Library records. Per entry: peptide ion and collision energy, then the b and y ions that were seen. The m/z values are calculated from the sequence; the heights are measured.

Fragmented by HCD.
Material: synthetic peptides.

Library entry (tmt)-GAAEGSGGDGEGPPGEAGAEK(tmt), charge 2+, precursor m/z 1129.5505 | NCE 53
287.192 / 91 b1
358.229 / 100 b2
376.276 / 26 y1
429.266 / 51 b3
505.318 / 7 y2
558.308 / 32 b4
576.355 / 5 y3
615.330 / 16 b5
633.377 / 5 y4
702.362 / 7 b6
704.414 / 5 y5
759.383 / 5 b7
816.405 / 4 b8
890.478 / 2 y7
931.432 / 11 b9
987.531 / 2 y8
988.453 / 4 b10
1117.496 / 3 b11
1174.517 / 1 b12

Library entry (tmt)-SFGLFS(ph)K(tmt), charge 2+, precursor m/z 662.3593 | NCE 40
317.202 / 100 b1
376.276 / 98 y1
464.271 / 41 b2
521.292 / 82 b3
634.376 / 84 b4
781.445 / 31 b5

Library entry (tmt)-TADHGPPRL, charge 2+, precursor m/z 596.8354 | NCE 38
327.674 / 3 b4++
331.218 / 7 b1
356.185 / 12 b5++
402.255 / 6 b2
404.711 / 6 b6++
482.309 / 6 y4
517.282 / 100 b3
531.288 / 10 b8++
539.330 / 9 y5
654.341 / 10 b4
676.389 / 87 y6
711.362 / 13 b5
791.416 / 4 y7
862.453 / 6 y8

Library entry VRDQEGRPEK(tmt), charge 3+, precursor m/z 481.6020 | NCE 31
256.177 / 7 b2
301.689 / 25 y3++
371.204 / 18 b3
376.276 / 22 y1
408.250 / 100 y5++
421.217 / 54 b7++
472.772 / 5 y6++
499.262 / 7 b4
505.318 / 8 y2
534.265 / 8 b9++
536.801 / 36 y7++
594.315 / 67 y8++
602.371 / 58 y3
628.305 / 42 b5
685.326 / 6 b6

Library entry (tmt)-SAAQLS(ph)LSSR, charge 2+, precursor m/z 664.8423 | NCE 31
175.119 / 100 y1
262.151 / 14 y2
317.202 / 43 b1
349.183 / 14 y3
388.239 / 27 b2
459.276 / 54 b3
462.267 / 26 y4
587.335 / 58 b4
700.419 / 16 b5

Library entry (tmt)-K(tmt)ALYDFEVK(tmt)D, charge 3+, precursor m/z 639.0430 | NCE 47
134.045 / 1 y1
294.218 / 49 b1++
329.736 / 54 b2++
386.278 / 34 b3++
467.810 / 9 b4++
491.303 / 33 y2
525.323 / 100 b5++
587.428 / 30 b1
590.371 / 16 y3
598.858 / 7 b6++
658.465 / 15 b2
663.379 / 7 b7++
719.414 / 7 y4
771.549 / 8 b3
866.482 / 7 y5
934.613 / 3 b4
981.509 / 3 y6
1049.640 / 15 b5
1144.572 / 2 y7
1196.708 / 3 b6
1325.751 / 3 b7

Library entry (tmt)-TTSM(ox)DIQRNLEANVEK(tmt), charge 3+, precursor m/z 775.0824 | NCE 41
331.218 / 42 b1
376.276 / 100 y1
432.266 / 25 b2
505.318 / 59 y2
519.298 / 25 b3
604.387 / 27 y3
651.372 / 6 y9++
666.333 / 4 b4
715.402 / 7 y10++
771.944 / 60 y11++
781.360 / 23 b5
789.467 / 44 y5
829.457 / 17 y12++
860.430 / 2 b13++
894.444 / 6 b6
918.509 / 21 y6
974.486 / 2 b15++
1022.503 / 4 b7
1031.593 / 11 y7
1145.636 / 12 y8
1947.964 / 5 b15

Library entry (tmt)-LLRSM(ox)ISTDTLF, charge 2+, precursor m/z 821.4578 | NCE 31
166.086 / 7 y1
279.170 / 11 y2
343.254 / 8 b1
456.338 / 3 b2
480.299 / 3 b6++
523.815 / 3 b7++
574.339 / 5 b8++
612.439 / 3 b3
631.852 / 100 b9++
682.376 / 81 b10++
738.918 / 72 b11++
846.507 / 1 b5
959.591 / 2 b6
1046.623 / 2 b7
1147.671 / 1 b8
1262.698 / 5 b9
1363.745 / 6 b10

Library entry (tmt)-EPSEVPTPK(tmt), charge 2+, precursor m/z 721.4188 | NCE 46
359.213 / 61 b1
376.276 / 19 y1
456.266 / 6 b2
473.328 / 100 y2
543.298 / 11 b3
574.376 / 7 y3
671.429 / 22 y4
672.340 / 45 b4
771.409 / 9 b5
868.461 / 1 b6
1083.625 / 1 y8

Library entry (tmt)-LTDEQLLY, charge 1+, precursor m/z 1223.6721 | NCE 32
343.254 / 19 b1
444.302 / 11 b2
559.329 / 62 b3
688.371 / 43 b4
816.430 / 100 b5
929.514 / 78 b6
1042.598 / 37 b7

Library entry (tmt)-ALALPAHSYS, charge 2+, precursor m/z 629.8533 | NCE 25
301.207 / 3 b1
356.145 / 2 y3
414.291 / 4 b2
452.284 / 66 b7++
485.328 / 10 b3
493.204 / 13 y4
495.800 / 100 b8++
564.241 / 2 y5
577.332 / 33 b9++
598.413 / 42 b4
661.294 / 15 y6
695.465 / 2 b5
766.502 / 45 b6
774.378 / 2 y7
903.561 / 5 b7

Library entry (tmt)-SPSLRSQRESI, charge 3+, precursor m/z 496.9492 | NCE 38
132.102 / 25 y1
219.134 / 25 y2
317.202 / 56 b1
385.740 / 19 b5++
438.238 / 12 y7++
493.285 / 25 b7++
494.780 / 6 y8++
501.287 / 100 b3
586.823 / 19 y10++
614.371 / 25 b4
632.336 / 12 y5
719.368 / 50 y6

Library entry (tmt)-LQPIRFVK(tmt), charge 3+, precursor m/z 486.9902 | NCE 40
343.254 / 36 b1
376.276 / 43 y1
389.760 / 3 y4++
419.279 / 16 b5++
471.313 / 100 b2
475.344 / 30 y2
492.813 / 3 b6++
494.829 / 13 y6++
542.347 / 3 b7++
558.858 / 9 y7++
568.366 / 5 b3
622.413 / 35 y3
681.450 / 9 b4
778.514 / 1 y4
988.651 / 4 y6
1083.688 / 1 b7

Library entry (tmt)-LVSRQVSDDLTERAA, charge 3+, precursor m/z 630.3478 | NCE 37
317.193 / 2 y3
343.232 / 17 b4++
407.261 / 6 b5++
442.323 / 20 b2
456.795 / 3 b6++
500.311 / 6 b7++
529.355 / 10 b3
547.283 / 4 y5
557.825 / 51 b8++
615.338 / 100 b9++
660.367 / 40 y6
671.880 / 21 b10++
685.456 / 5 b4
722.404 / 6 b11++
724.360 / 4 y13++
775.394 / 30 y7
890.421 / 7 y8
977.453 / 17 y9
1076.522 / 5 y10
1204.580 / 3 y11